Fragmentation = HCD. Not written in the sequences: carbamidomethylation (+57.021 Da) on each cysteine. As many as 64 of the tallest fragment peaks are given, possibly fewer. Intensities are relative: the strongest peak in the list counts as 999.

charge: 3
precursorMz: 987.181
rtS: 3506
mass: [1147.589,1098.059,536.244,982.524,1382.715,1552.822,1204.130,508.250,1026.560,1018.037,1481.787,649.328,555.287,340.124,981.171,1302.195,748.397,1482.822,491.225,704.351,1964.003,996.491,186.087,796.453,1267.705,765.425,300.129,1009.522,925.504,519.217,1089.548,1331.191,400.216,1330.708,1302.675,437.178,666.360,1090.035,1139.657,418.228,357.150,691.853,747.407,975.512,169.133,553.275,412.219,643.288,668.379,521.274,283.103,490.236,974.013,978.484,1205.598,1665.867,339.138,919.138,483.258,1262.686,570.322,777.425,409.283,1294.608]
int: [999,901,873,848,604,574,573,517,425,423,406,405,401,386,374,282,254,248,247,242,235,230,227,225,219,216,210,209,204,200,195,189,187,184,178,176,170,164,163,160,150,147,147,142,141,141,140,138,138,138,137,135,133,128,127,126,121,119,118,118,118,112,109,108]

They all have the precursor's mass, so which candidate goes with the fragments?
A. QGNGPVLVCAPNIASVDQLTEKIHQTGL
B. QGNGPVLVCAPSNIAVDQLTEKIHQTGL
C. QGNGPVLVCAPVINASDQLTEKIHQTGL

Result: B, QGNGPVLVCAPSNIAVDQLTEKIHQTGL.

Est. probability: 0.99
Assigned peaks: 418.23 = y4, 555.29 = y5, 668.38 = y6, 796.45 = y7, 925.50 = y8, 1026.56 = y9, 1139.66 = y10, 570.32 = y10++, 1267.71 = y11, 1382.72 = y12, 1481.79 = y13, 1552.82 = y14, 982.52 = y18++, 1018.04 = y19++, 1098.06 = y20++, 1147.59 = y21++, 1204.13 = y22++, 1302.20 = y24++, 1330.71 = y25++, 186.09 = b2, 300.13 = b3, 357.15 = b4, 553.28 = b6, 666.36 = b7, 765.43 = b8, 996.49 = b10, 1294.61 = b13, 400.22 = y4-H2O, 1009.52 = y9-NH3, 974.01 = y18-NH3++, 1089.55 = y20-NH3++, 283.10 = b3-NH3, 339.14 = b4-H2O, 340.12 = b4-NH3, 437.18 = b5-NH3, 536.24 = b6-NH3, 649.33 = b7-NH3, 747.41 = b8-H2O, 748.40 = b8-NH3, 978.48 = b10-H2O, 981.17 = p-H2O+++, 409.28 = int PVLV, 412.22 = int PSNI, 483.26 = int PSNIA